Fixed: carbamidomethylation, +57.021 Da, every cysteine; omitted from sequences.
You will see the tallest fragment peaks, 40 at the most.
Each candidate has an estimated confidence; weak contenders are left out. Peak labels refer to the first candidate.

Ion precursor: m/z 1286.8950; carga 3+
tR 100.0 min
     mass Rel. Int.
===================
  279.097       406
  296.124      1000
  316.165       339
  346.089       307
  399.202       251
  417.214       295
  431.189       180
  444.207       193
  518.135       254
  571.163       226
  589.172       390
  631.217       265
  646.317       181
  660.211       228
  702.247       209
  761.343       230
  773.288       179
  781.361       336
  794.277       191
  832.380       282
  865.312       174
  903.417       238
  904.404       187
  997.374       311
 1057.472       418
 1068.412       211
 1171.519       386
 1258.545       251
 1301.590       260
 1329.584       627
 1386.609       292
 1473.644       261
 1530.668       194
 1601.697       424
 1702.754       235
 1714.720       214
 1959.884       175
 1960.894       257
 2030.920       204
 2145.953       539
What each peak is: 296.124 y2, 997.374 y9, 1068.412 y10, 781.361 b7, 1057.472 b9, 1171.519 b10, 1258.545 b11, 1329.584 b12, 1386.609 b13, 1473.644 b14, 1530.668 b15, 1601.697 b16, 1702.754 b17, 1959.884 b20, 2030.920 b21, 2145.953 b22, 279.097 y2-NH3, 1301.590 a12, 316.165 int(PFA), 346.089 int(DDD), 417.214 int(PFAT), 431.189 int(ADPF), 1960.894 b20 iso1
ID: GFGSEFRFENSAGSGATTGVADPFATSAAAAGDDDDLYN
Certainty: probable, 90%
Next best: none in contention
Modified residues: none; Precursor mass error: +1.7 ppm; Explained intensity: 67%; Measured neutral mass: 3857.663 Da; Order not shown by the fragments: G1-R7, F8-E9, T18-V20, P23-A29, A31-L37, Y38-N39

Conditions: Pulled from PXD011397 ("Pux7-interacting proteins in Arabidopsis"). The sample material stems from Arabidopsis thaliana. Sample details: material: seedlings; medium: liquid GM medium; extract: GFP-Trap pull-down eluate. Proteolysis: trypsin. Peptides were fragmented with HCD and the spectra were recorded on Q Exactive.